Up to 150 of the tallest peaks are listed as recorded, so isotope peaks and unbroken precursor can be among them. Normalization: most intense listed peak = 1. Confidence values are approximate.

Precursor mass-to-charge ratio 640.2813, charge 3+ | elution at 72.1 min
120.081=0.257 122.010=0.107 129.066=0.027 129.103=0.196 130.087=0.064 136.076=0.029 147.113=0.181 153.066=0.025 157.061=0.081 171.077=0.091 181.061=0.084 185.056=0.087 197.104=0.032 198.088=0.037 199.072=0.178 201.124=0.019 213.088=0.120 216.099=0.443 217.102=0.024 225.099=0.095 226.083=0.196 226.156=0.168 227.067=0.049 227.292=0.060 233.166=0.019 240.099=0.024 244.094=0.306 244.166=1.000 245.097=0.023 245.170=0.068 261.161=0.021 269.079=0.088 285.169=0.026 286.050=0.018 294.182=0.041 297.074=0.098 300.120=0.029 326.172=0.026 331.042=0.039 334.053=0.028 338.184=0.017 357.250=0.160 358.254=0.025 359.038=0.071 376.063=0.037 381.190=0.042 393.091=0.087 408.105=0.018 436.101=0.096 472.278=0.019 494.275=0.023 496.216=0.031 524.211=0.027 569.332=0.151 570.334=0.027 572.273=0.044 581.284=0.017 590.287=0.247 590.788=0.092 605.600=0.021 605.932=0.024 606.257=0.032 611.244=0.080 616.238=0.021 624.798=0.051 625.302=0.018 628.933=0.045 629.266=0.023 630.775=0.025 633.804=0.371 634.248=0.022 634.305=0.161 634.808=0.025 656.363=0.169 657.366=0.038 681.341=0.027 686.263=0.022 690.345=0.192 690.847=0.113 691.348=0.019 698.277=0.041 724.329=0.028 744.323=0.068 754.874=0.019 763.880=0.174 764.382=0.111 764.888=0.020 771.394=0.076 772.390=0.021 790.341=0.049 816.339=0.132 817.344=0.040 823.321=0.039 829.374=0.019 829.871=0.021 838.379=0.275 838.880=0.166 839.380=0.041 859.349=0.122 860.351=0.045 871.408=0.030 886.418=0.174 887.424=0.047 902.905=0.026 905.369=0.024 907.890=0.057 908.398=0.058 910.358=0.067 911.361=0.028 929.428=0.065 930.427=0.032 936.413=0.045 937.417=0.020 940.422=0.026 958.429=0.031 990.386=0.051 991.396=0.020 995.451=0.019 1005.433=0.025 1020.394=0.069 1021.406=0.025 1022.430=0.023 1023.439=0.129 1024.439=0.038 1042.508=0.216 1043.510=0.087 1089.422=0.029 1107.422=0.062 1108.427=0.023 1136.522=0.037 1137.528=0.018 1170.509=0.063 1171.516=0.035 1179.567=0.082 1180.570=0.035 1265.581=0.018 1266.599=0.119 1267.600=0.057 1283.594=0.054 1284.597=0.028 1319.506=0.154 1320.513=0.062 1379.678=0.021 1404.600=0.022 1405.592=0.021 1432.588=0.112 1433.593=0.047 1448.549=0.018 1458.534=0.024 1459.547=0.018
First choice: NEC(+45.99)FLSHK(+27.99)DDSPDLPK [90%]
Elemental formula: C81H123N21O29S2 | Monoisotopic mass: 1917.8237 Da | Precursor error: -0.8 ppm | Explained intensity: 67% | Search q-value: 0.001 | From protein: Albumin (ALB, P02769) | Protein positions: 123-138 | Taxon: Bos taurus | Order taken from the database: none
Fragment ions: 120.081 -> imm(F), 129.103 -> y1-H2O, 130.087 -> y1-NH3, 147.113 -> y1, 197.104 -> internal SH-CO, 201.124 -> internal LS, 213.088 -> internal PD, 216.099 -> a2, 217.102 -> a2 M+1, 225.099 -> internal SH, 226.083 -> b2-H2O, 226.156 -> y2-H2O, 227.067 -> b2-NH3, 233.166 -> internal FL-CO, 244.094 -> b2, 244.166 -> y2, 245.097 -> b2 M+1, 245.170 -> y2 M+1, 261.161 -> internal FL, 269.079 -> internal C(+45.99)F-CO, 285.169 -> y5++, 297.074 -> internal C(+45.99)F, 300.120 -> internal DSP, 326.172 -> internal PDL, 338.184 -> internal LSH, 357.250 -> y3, 358.254 -> y3 M+1, 376.063 -> b3-NH3, 381.190 -> internal SHK(+27.99), 393.091 -> b3, 472.278 -> y4, 494.275 -> internal LSHK(+27.99), 496.216 -> internal SHK(+27.99)D, 524.211 -> internal HK(+27.99)DD, 569.332 -> y5, 570.334 -> y5 M+1, 581.284 -> y10-H2O++, 590.287 -> y10++, 590.788 -> y10++ M+1, 624.798 -> y11-H2O++, 625.302 -> y11-H2O++ M+1, 633.804 -> y11++, 634.305 -> y11++ M+1, 634.808 -> y11++ M+2, 656.363 -> y6, 657.366 -> y6 M+1, 681.341 -> y12-H2O++, 690.345 -> y12++, 690.847 -> y12++ M+1, 691.348 -> y12++ M+2, 754.874 -> y13-H2O++, 763.880 -> y13++, 764.382 -> y13++ M+1, 764.888 -> y13++ M+2, 771.394 -> y7, 772.390 -> y7 M+1, 829.374 -> y14-H2O++, 829.871 -> y14-NH3++, 838.379 -> y14++, 838.880 -> y14++ M+1, 839.380 -> y14++ M+2, 886.418 -> y8, 887.424 -> y8 M+1, 902.905 -> y15++, 1042.508 -> y9, 1043.510 -> y9 M+1, 1179.567 -> y10, 1180.570 -> y10 M+1, 1266.599 -> y11, 1267.600 -> y11 M+1, 1379.678 -> y12

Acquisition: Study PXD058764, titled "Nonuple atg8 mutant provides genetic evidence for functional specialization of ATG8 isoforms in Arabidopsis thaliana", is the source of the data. Taxon: Arabidopsis thaliana. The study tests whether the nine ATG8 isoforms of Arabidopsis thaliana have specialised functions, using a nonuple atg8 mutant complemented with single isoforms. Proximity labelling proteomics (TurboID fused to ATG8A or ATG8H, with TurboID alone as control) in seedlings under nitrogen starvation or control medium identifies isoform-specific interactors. Recorded for this sample: strain: Col-0; material: seedlings, 7-day-old; extract: streptavidin pull-down of biotinylated proteins, on-bead trypsin digest. enzyme=trypsin. Which instrument and fragmentation? Orbitrap Exploris 480 and HCD.